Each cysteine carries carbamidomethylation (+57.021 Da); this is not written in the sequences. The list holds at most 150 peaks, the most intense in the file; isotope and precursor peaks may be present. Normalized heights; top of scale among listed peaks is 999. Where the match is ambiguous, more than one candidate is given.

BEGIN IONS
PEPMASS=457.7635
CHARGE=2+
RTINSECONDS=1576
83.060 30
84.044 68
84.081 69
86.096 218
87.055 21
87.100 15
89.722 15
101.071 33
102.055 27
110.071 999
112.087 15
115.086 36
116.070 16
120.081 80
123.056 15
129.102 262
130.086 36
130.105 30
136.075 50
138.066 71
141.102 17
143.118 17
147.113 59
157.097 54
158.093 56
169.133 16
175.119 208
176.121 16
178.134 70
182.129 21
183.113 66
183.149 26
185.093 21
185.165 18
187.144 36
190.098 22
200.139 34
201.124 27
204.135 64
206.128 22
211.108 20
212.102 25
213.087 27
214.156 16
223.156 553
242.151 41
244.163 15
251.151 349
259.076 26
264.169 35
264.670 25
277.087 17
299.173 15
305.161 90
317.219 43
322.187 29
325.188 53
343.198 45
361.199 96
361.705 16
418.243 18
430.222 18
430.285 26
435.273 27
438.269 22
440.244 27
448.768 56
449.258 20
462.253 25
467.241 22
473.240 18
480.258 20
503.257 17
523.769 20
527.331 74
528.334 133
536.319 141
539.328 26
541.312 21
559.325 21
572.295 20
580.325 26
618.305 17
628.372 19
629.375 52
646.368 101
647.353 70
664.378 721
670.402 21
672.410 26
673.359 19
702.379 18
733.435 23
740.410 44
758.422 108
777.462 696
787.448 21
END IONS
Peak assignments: y(1) +R (175.119), y(2) +F (322.187), y(3) +I (435.273), y(4) +T (536.319), y(5) +Q (664.378), y(6) +L (777.462), b(2) +HL (251.151), b(4) +QT (480.258), b(6) +IF (740.410), y(1)-NH3 (158.093), y(2)-NH3 (305.161), y(3)-NH3 (418.243), y(5)-H2O (646.368), y(5)-NH3 (647.353), b(3)-H2O (361.199), b(6)-H2O²⁺ (361.705), a(2) (223.156), int. LQ-CO (214.156), int. LQ (242.151), int. LQT-H2O (325.188), int. LQT (343.198), imm Q-NH3 (84.044), imm L/I (86.096), imm Q (101.071), imm H (110.071), imm R-NH3 (112.087), imm F (120.081), imm L/I+i (87.100), y(1)+i (176.121)
Assignment: HLQTIFR (0.99)
PTMs: none
Intensity explained: 67%
Bond coverage: 6 of 6
Organism: Toxoplasma gondii
Residues the ladder does not order: none

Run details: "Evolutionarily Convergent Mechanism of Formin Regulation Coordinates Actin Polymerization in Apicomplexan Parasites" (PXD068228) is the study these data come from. Taxonomy: Toxoplasma gondii ME49. Conditions of this sample: strain: ME49; extract: in-gel tryptic digest. Digestion enzyme: trypsin. The measurements were made on Orbitrap Eclipse.